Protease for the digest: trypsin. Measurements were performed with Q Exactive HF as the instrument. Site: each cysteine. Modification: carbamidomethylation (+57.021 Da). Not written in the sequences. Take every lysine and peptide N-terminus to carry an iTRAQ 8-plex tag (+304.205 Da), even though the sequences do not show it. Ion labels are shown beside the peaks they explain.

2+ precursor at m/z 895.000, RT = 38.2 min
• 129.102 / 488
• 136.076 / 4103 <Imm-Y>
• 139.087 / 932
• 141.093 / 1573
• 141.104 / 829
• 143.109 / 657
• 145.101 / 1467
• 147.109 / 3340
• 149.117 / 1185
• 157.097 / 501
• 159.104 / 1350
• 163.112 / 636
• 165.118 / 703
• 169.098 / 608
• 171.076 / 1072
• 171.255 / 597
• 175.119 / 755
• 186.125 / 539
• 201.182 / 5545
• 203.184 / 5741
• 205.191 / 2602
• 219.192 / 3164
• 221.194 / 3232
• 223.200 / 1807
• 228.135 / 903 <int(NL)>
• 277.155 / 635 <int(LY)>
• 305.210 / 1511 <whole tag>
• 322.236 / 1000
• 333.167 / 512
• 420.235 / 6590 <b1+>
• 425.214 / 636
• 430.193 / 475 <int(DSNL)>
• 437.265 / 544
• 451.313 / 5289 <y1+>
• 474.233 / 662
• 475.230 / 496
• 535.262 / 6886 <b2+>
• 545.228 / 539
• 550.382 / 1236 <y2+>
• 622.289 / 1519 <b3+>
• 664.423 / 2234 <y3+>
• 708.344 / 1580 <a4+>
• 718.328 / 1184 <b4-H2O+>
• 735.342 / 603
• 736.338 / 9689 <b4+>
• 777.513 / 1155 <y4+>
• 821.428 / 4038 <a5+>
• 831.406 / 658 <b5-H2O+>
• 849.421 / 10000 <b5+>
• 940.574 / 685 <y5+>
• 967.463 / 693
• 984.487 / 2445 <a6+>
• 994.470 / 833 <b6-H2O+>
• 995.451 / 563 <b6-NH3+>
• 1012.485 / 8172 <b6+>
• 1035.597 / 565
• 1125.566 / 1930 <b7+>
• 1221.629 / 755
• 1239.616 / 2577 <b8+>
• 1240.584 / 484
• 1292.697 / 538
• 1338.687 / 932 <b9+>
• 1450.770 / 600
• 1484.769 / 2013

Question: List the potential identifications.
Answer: DDSNLYINVK
Confidence in the match: 0.99

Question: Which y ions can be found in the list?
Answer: y1, y2, y3, y4 and y5.